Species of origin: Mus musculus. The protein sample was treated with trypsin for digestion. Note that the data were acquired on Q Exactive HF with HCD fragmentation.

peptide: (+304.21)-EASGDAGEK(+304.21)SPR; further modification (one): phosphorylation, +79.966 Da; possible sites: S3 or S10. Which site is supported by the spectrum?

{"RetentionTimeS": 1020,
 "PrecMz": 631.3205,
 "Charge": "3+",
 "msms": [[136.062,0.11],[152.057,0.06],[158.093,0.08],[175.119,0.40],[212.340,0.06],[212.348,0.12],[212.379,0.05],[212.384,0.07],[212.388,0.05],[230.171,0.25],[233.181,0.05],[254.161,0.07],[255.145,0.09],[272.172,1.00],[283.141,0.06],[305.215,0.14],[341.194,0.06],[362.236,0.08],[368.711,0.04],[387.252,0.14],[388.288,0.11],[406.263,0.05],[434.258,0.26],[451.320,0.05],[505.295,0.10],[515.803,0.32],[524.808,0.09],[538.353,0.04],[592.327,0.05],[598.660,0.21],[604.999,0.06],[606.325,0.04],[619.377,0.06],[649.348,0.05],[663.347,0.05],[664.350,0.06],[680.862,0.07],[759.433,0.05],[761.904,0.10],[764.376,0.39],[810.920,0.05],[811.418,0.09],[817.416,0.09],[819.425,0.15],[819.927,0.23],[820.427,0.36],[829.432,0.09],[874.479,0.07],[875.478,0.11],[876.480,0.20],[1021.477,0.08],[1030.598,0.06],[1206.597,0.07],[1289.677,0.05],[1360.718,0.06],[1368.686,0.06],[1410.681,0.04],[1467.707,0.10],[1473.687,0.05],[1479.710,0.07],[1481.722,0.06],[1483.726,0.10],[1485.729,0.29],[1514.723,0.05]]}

A fit to b_3 at 592.327, b_5 at 764.376 and b_8 at 1021.477 is obtained with S10 and not with S3. The modified residue is S10: (+304.21)-EASGDAGEK(+304.21)S(+79.97)PR.

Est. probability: 0.99
Peak identities:
272.172 → y_2
175.119 → y_1
764.376 → b_5
515.803 → y_7-98(2+)
434.258 → b_1
598.660 → p-98(3+)
387.252 → y_4-98(2+)
305.215 → whole tag
761.904 → b_10-98(2+)
505.295 → b_2
255.145 → y_2-17
1021.477 → b_8
158.093 → y_1-17
680.862 → y_11-98(2+)
254.161 → y_2-18
341.194 → y_3-98
1360.718 → y_11-98
619.377 → internal GEK(+304.21)
1030.598 → y_7-98
592.327 → b_3
1289.677 → y_10-98
406.263 → a_1
649.348 → b_4